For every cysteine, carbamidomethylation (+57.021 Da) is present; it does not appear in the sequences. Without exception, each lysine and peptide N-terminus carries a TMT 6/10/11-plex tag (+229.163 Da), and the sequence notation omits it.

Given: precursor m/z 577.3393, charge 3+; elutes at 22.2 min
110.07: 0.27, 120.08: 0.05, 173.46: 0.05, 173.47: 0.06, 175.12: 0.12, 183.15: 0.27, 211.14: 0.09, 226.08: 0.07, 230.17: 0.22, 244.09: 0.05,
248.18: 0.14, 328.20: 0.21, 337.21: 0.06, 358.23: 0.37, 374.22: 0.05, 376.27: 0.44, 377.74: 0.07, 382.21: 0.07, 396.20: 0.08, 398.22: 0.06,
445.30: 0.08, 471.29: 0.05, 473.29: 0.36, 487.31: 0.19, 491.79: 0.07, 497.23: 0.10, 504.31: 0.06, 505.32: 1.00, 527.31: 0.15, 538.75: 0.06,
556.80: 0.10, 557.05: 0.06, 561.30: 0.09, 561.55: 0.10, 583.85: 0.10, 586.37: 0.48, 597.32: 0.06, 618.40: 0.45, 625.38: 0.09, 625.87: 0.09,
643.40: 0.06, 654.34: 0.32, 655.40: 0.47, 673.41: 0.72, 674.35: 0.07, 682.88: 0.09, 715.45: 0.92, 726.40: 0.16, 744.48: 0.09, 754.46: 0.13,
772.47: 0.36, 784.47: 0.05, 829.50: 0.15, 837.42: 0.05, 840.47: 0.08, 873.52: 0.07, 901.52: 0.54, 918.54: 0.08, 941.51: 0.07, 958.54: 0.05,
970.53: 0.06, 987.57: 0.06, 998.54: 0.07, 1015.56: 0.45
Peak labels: 376.27 is y1, 505.32 is y2, 618.40 is y3, 715.45 is y4, 358.23 is y4^2, 829.50 is y5, 958.54 is y6, 374.22 is b2, 473.29 is b3, 586.37 is b4, 673.41 is b5, 772.47 is b6, 901.52 is b7, 1015.56 is b8, 487.31 is y2-18, 941.51 is y6-17, 655.40 is b5-18, 754.46 is b6-18, 998.54 is b8-17, 445.30 is a3, 744.48 is a6, 873.52 is a7, 987.57 is a8, 183.15 is PI-28 internal, 211.14 is PI internal, 226.08 is EN-18 internal, 244.09 is EN internal, 230.17 is intact tag
Peptide candidates:
- SGVISVENPIEK [near certain]
Mods: only the fixed ones
Elemental formula: C71[13C]8H134N16[15N]2O24
Precursor error: -3.9 ppm
Cleavages seen: 10 of 11
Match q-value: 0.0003
Organism: Chaetomium thermophilum

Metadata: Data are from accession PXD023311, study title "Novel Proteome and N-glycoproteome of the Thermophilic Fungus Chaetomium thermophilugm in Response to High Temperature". Species sampled: Thermochaetoides thermophila. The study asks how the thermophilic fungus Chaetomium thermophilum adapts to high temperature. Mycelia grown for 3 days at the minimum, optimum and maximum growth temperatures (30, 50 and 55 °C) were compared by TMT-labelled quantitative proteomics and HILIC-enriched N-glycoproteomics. The sample: strain: CGMCC 3.17990; material: mycelium; medium: CCM medium; time: 3 days growth; temperature: 30, 50 and 55 °C mixed in one TMT set; fraction: 18. Digestion was done with trypsin. The peptide ions were fragmented by HCD; the mass spectrometer was Q Exactive Plus.